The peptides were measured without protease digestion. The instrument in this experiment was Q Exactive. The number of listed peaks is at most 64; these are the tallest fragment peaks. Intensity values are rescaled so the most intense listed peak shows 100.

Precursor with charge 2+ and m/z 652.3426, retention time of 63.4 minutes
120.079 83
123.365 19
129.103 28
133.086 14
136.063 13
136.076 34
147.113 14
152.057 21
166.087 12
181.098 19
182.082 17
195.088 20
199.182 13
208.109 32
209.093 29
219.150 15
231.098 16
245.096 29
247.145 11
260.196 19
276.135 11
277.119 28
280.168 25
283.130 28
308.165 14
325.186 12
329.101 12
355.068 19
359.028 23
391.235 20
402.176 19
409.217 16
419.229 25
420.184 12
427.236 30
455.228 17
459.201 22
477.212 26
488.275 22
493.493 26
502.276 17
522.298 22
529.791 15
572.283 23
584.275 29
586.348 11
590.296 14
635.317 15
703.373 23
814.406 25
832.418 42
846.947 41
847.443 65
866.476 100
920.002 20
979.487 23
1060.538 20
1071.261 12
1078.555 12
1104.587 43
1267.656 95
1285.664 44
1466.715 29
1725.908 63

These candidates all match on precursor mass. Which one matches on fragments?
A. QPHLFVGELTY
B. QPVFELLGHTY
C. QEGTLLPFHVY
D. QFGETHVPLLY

(B)
Compare the matched b and y ions: 3 for A, 10 for B, 1 for C and 2 for D.

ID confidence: 0.99
Fragment assignments: 866.48 b8-H2O; 120.08 imm F; 1104.59 b10-H2O; 832.42 y7; 136.08 imm Y; 208.11 b2-H2O; 584.28 b5-NH3; 209.09 b2-NH3; 283.13 y2; 277.12 int. FE; 477.21 y4; 814.41 y7-H2O; 572.28 y5-H2O; 703.37 y6; 979.49 y8; 459.20 y4-H2O; 1060.54 y9-H2O; 195.09 int. GH; 402.18 y3-H2O; 455.23 b4-NH3; 502.28 b9-H2O++; 182.08 y1; 409.22 int. LGHT; 219.15 int. VF-CO; 308.17 b3-NH3; 590.30 y5; 1078.56 y9; 325.19 b3; 420.18 y3; 247.15 int. VF